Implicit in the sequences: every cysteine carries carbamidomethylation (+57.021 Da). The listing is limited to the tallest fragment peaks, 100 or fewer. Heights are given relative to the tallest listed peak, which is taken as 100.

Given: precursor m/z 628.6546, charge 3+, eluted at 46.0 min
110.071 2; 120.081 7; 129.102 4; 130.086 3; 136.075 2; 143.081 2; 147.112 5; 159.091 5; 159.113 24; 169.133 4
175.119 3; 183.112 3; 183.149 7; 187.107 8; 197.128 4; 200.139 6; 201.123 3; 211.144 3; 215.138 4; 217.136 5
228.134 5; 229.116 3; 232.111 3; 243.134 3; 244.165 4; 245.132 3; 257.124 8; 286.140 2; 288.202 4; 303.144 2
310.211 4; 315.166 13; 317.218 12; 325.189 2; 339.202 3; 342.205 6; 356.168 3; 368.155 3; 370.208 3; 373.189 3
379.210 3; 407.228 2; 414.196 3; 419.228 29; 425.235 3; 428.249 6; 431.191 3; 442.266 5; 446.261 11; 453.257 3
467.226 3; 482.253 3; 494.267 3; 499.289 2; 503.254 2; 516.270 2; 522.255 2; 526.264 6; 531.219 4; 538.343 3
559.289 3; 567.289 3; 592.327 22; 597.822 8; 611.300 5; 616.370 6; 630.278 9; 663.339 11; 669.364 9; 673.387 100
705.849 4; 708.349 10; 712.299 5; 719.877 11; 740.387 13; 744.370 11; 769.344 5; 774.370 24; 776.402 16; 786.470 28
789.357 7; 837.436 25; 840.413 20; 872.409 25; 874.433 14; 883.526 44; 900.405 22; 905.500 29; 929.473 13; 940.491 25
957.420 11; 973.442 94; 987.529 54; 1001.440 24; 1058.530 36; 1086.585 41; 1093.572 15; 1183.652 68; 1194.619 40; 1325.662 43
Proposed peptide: no reliable match
Neutral mass: 1882.942 Da

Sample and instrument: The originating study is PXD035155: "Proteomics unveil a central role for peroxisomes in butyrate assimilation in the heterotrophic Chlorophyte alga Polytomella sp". The sample was sourced from Polytomella sp. SAG 198.80. The sample: strain: SAG 198.80; material: cells; medium: HBP medium with butyrate (1 gC/L); time: exponential growth phase. Peptides were generated by digestion with trypsin. Instrument for these spectra: Q Exactive HF.